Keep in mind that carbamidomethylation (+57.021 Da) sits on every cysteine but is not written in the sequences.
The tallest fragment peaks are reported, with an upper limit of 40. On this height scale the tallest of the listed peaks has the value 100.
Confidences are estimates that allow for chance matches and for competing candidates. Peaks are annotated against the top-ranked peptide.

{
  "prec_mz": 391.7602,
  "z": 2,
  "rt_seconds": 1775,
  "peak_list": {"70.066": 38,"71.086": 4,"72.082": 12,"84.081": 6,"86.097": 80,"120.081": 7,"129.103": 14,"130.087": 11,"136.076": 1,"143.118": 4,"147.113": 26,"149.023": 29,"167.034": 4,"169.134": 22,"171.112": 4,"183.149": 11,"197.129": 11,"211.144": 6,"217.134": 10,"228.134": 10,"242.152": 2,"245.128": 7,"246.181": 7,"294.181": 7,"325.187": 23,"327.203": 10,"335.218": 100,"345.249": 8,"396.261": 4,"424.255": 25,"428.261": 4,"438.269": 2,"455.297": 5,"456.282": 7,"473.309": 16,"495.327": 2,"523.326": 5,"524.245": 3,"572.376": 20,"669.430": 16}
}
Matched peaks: 147.11 y_1 +K, 246.18 y_2 +V, 345.25 y_3 +V, 473.31 y_4 +Q, 572.38 y_5 +V, 669.43 y_6 +P, 335.22 y_6^2+, 211.14 b_2 +LP, 438.27 b_4 +VQ, 129.10 y_1-H2O, 130.09 y_1-NH3, 455.30 y_4-H2O, 456.28 y_4-NH3, 183.15 a_2, 169.13 int PV-CO, 197.13 int PV, 228.13 int VQ, 325.19 int PVQ, 327.20 int VQV, 424.26 int PVQV, 523.33 int PVQVV, 70.07 imm. P, 72.08 imm. V, 84.08 imm. K-NH3, 86.10 imm. L/I
Proposed sequence: LPVQVVK (99%)
Mods: none | Elemental formula: C37H67N9O9 | Calculated monoisotopic mass: 781.5062 Da | Error: -0.4 ppm | Matched intensity: 84% | From protein: Stress-inducible protein putative adenine nucleotide-binding domain (FRAAL4243, Q0RHY8) | Residues: 239-245 | Precursor neutral mass: 781.506 Da

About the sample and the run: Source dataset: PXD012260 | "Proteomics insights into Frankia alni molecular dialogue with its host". Taxon: Frankia alni ACN14a. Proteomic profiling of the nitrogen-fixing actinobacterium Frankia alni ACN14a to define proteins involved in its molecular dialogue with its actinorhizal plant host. Recorded for this sample: strain: ACN14a. Proteolytic enzyme: trypsin. The experiment used Q Exactive as its mass spectrometer.